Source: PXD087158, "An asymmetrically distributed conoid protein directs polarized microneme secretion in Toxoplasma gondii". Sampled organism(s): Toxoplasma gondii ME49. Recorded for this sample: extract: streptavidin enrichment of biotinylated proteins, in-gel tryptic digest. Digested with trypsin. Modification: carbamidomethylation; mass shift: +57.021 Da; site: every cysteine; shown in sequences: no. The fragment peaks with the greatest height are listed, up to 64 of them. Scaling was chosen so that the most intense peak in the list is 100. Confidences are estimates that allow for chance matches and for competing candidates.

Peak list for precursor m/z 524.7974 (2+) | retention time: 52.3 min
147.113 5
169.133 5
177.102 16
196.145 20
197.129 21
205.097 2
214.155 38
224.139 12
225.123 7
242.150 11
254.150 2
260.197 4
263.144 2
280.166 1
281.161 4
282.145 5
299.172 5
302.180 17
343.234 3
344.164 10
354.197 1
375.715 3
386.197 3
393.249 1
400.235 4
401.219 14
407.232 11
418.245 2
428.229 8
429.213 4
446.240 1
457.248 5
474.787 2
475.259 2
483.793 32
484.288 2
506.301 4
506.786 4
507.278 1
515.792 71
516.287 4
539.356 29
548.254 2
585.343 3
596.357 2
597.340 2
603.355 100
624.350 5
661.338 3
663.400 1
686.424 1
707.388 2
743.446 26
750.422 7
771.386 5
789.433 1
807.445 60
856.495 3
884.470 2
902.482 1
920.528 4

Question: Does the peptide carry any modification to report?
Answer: Yes. Modification entry: oxidation on M7.

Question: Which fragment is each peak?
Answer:
147.113 → y1 +K
260.197 → y2 +L
407.232 → y3 +M(+15.99)
506.301 → y4 +V
603.355 → y5 +P
302.180 → y5^2+
750.422 → y6 +F
375.715 → y6^2+
807.445 → y7 +G
920.528 → y8 +I
242.150 → b2 +QI
299.172 → b3 +G
446.240 → b4 +F
902.482 → b8
343.234 → y3-64
539.356 → y5-64
686.424 → y6-64
743.446 → y7-64
224.139 → b2-18
225.123 → b2-17
281.161 → b3-18
282.145 → b3-17
428.229 → b4-18
429.213 → b4-17
624.350 → b6-18
771.386 → b7-18
884.470 → b8-18
214.155 → a2
418.245 → a4
515.792 → p-18^2+
516.287 → p-17^2+
169.133 → int PV-28
177.102 → int GF-28
197.129 → int PV
205.097 → int GF
344.164 → int PVM(+15.99)
401.219 → int GFPV
457.248 → int PVM(+15.99)L

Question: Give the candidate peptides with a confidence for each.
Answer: QIGFPVM(+15.99)LK [99%]

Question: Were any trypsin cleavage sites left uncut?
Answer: No.